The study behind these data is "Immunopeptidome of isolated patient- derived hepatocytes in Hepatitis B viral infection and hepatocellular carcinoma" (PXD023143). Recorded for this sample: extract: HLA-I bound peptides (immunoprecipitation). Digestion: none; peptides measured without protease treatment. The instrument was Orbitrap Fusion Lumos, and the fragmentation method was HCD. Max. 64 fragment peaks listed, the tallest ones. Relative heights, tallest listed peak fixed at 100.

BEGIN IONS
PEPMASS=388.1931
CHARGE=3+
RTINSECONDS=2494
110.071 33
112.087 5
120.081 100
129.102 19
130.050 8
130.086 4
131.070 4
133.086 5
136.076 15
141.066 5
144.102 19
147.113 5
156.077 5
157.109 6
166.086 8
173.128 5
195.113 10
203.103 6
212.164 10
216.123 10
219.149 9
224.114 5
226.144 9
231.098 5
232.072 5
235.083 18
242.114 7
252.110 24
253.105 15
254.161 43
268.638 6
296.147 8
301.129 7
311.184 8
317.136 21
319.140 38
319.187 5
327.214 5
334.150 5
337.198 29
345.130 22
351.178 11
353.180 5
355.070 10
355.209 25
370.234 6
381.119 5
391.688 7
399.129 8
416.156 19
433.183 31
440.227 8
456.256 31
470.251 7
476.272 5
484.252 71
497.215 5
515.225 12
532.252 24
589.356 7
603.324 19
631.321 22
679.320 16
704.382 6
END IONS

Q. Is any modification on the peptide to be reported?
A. No modification to report.

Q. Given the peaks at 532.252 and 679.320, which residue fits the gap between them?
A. gap=147.068; residue=phenylalanine (F); residue mass=147.068

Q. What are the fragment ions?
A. 120.081 [immonium F], 484.252 [b4], 254.161 [b2], 319.140 [y2], 110.071 [immonium H], 433.183 [y3], 456.256 [a4], 337.198 [b3-H2O], 355.209 [b3], 532.252 [y4], 252.110 [internal NH], 631.321 [b5], 416.156 [y3-NH3], 603.324 [a5], 679.320 [y5], 136.076 [immonium Y], 515.225 [y4-NH3], 351.178 [internal VNH], 301.129 [y2-H2O], 203.103 [internal TE-CO], 327.214 [a3], 224.114 [internal NH-CO], 231.098 [internal TE], 112.087 [immonium R-NH3]

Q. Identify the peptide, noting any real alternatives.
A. RPTEFVNHY
P(correct): 0.99
Also possible: none in contention

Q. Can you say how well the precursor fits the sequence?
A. The calculated m/z is 388.1928, so the error is +0.7 ppm.

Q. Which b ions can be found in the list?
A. b2, b3, b4 and b5.

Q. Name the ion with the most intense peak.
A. The annotation at m/z 120.081 is immonium F, which stands for the immonium ion of phenylalanine.